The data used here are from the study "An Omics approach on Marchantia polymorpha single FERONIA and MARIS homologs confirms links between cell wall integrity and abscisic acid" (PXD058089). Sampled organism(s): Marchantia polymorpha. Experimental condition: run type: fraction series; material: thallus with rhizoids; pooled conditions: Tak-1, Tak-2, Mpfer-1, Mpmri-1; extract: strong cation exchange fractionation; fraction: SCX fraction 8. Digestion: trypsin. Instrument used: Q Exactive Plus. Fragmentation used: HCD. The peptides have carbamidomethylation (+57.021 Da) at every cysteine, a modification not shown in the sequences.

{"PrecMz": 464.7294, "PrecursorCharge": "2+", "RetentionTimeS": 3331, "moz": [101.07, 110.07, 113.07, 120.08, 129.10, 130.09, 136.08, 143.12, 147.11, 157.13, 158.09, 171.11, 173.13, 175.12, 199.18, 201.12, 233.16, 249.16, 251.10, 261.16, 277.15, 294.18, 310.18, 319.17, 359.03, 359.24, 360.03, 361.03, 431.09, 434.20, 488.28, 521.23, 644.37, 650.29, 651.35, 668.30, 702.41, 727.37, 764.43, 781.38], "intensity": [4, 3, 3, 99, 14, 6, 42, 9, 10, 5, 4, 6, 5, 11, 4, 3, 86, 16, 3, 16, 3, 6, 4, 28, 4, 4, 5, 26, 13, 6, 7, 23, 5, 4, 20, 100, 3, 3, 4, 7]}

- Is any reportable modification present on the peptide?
  The answer is no.

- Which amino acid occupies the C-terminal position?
  R, that is, arginine.

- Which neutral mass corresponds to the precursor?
  927.444 Da; that is (m/z − 1.00728) times 2.

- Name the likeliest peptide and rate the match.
  FIFSDGSR
Posterior probability: 0.99
Runners-up: none found

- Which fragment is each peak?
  {"Imm-F": 120.08, "y1-NH3": 158.09, "y1": 175.12, "a2": 233.16, "b2": 261.16, "y3": 319.17, "y4": 434.20, "y5": 521.23, "y6-H2O": 650.29, "y6": 668.30, "y7": 781.38}

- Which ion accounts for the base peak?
  The ion at m/z 668.30 is y6, corresponding to the last 6 residues (FSDGSR), charge 1+.

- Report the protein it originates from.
  Phosphoglucomutase 1, chloroplastic (PGM1, A0A2R6W0K6), residues 582 to 589.

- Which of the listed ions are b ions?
  b2.

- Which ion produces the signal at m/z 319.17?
  m/z 319.17 is identified as y3, representing the last 3 residues (GSR), charge 1+.